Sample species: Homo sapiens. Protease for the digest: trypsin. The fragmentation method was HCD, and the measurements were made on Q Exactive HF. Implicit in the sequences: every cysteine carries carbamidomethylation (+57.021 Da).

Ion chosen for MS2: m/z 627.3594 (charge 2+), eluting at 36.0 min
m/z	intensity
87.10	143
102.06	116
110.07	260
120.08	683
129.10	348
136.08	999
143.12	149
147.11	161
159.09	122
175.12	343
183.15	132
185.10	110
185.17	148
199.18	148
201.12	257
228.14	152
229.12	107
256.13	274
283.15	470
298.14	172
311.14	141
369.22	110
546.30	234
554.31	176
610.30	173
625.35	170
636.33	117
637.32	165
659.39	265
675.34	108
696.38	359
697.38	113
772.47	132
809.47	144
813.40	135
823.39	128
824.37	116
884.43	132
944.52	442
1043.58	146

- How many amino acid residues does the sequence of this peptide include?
  A total of 12 residues.

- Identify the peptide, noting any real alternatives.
  LPSFLAAPNAPR (99%)

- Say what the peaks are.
  175.12 y1
554.31 y5
625.35 y6
696.38 y7
809.47 y8
183.15 a2
120.08 imm(F)
Looks chimeric with: YFGDIISVGQR (2+, m/z 627.83): y5 546.30, y6 659.39, y7 772.47, y9 944.52